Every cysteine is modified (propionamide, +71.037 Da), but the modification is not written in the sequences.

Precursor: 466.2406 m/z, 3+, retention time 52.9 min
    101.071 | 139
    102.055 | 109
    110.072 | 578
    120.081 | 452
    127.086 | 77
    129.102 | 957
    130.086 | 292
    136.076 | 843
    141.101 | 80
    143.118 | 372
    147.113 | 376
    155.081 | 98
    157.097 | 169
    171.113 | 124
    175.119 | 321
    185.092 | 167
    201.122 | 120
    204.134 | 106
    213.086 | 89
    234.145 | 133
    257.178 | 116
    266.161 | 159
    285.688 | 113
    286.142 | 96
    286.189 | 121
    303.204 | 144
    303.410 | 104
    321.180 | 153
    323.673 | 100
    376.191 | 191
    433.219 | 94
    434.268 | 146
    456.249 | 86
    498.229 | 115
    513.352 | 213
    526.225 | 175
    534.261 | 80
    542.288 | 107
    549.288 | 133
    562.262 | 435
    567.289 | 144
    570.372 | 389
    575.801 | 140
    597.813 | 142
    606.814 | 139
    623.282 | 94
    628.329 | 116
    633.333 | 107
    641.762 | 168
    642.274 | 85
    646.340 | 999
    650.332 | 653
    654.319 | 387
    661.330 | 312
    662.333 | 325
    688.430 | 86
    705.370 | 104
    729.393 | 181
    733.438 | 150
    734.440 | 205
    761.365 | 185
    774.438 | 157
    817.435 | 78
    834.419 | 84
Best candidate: PSETAHKPDLSSK (confidence 99%)
Modifications: none; Error: +0.4 ppm; Bonds covered: 10 of 12; Protein match: Tight junction protein 1 (TJP1, Q07157); Observed mass: 1395.700 Da; Order not fixed by the main ion series: T4-A5, D9-L10
Peaks accounted for:
102.055: imm E
110.072: imm H
129.102: y1-H2O
130.086: y1-NH3
147.113: y1
157.097: a2
185.092: b2
234.145: y2
286.142: a3
321.180: y3
323.673: y6++
376.191: b7++
456.249: y8++
542.288: y10++
549.288: y5
597.813: y11-H2O++
606.814: y11++
623.282: b6
628.329: y6-H2O
646.340: y6
650.332: y12++
774.438: y7

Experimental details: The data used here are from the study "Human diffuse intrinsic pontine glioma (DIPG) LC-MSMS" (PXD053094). Organism of origin: Homo sapiens. Recorded for this sample: material: anti-Flag immunoprecipitate from whole-cell lysate; extract: Flag affinity pull-down, SDS-PAGE gel bands. Protein cleavage by trypsin. Setup: Q Exactive HF, HCD.